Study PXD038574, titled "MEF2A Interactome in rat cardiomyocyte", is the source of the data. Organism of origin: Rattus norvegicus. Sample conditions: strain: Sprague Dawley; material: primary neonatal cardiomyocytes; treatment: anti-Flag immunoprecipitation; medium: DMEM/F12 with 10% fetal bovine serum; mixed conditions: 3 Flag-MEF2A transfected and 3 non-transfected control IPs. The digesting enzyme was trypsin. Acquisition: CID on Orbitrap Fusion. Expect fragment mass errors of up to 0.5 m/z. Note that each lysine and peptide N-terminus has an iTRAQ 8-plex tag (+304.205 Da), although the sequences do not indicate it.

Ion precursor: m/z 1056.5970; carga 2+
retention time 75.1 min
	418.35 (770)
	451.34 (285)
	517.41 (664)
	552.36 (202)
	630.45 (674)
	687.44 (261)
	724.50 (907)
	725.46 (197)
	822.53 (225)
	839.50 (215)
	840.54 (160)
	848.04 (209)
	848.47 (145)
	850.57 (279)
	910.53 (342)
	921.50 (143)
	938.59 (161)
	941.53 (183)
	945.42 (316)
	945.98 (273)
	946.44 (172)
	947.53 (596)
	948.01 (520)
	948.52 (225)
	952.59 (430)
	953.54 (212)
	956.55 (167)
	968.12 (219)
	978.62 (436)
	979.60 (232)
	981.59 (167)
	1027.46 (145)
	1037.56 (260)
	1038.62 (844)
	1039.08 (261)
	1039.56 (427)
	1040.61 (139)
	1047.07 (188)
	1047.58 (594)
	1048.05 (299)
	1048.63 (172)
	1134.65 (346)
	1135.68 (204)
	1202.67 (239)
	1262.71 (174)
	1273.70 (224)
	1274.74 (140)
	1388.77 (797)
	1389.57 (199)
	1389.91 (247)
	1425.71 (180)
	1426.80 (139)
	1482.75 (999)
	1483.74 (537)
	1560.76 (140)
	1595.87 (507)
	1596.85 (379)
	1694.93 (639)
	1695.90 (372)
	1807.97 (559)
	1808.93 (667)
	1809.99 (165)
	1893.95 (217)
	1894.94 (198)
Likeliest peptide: IVIGYQSHADTATK
How sure: high
Modified residues: only the fixed ones
Formula: C80[13C]14H154N24[15N]2O28
Error: -2.0 ppm
Matched intensity: 55%
Bonds covered: 11 of 13
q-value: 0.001
Protein: Eukaryotic translation initiation factor 4E (Eif4e, P63074)
Assigned peaks:
451.34	y1
552.36	y2
724.50	y4
839.50	y5
910.53	y6
1134.65	y8
1262.71	y9
1425.71	y10
1482.75	y11
1595.87	y12
1694.93	y13
848.04	y13²⁺
418.35	b1
517.41	b2
630.45	b3
687.44	b4
850.57	b5
978.62	b6
1202.67	b8
1273.70	b9
1388.77	b10
1560.76	b12
725.46	y4 M+1
979.60	b6 M+1
1135.68	y8 M+1
1274.74	b9 M+1
1389.57	b10 M+1
1426.80	y10 M+1
1483.74	y11 M+1
1596.85	y12 M+1
1695.90	y13 M+1